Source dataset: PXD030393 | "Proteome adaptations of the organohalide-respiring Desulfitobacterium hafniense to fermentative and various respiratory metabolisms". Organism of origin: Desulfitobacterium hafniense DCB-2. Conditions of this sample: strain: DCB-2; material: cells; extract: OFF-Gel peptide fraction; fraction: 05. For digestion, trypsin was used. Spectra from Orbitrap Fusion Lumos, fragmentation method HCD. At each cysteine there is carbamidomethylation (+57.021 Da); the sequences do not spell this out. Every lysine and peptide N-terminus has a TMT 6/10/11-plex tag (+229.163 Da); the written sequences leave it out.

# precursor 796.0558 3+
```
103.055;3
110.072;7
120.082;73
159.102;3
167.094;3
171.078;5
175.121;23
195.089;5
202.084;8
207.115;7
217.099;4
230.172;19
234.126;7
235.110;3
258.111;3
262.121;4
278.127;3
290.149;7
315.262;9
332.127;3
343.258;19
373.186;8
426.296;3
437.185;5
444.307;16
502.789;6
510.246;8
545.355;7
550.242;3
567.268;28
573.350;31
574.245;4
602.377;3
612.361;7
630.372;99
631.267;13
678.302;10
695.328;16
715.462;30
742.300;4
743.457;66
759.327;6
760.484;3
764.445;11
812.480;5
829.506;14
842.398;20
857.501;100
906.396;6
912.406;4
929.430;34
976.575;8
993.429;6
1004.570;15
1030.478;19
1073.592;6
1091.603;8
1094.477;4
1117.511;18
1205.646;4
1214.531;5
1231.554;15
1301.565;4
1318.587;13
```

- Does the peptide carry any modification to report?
  Yes, the peptide has oxidation on M17.

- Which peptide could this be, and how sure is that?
  * LTEGLNFSNSTSFQGHM(ox)DR - 0.99

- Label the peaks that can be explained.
  110.072 is imm. H, 120.082 is imm. F, 167.094 is int(GH-CO), 175.121 is y1, 195.089 is int(GH), 202.084 is int(SN), 207.115 is int(FS-CO), 217.099 is int(FS-H2O), 230.172 is intact tag, 234.126 is int(NF-CO), 235.110 is int(FS), 262.121 is int(NF), 290.149 is y2, 315.262 is a1, 343.258 is b1, 373.186 is y3-CH4SO, 426.296 is b2-H2O, 437.185 is y3, 444.307 is b2, 510.246 is y4-CH4SO, 545.355 is a3, 567.268 is y5-CH4SO, 573.350 is b3, 574.245 is y4, 602.377 is a4, 612.361 is b4-H2O, 630.372 is b4, 631.267 is y5, 695.328 is y6-CH4SO, 715.462 is a5, 742.300 is y6-NH3, 743.457 is b5, 759.327 is y6, 829.506 is a6, 842.398 is y7-CH4SO, 857.501 is b6, 906.396 is y7, 929.430 is y8-CH4SO, 976.575 is a7, 993.429 is y8, 1004.570 is b7, 1030.478 is y9-CH4SO, 1073.592 is b8-H2O, 1091.603 is b8, 1094.477 is y9, 1117.511 is y10-CH4SO, 1205.646 is b9, 1231.554 is y11-CH4SO, 1318.587 is y12-CH4SO

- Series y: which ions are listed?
  y1, y2, y3, y4, y5, y6, y7, y8 and y9.

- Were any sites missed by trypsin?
  Missed cleavages: none.

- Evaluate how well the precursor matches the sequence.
  The theoretical value, m/z 796.0480, yields a relative error of +9.8 ppm.

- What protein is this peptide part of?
  O-antigen ligase-related domain-containing protein (Dhaf_4494, B8FWJ7), residues 301 to 319.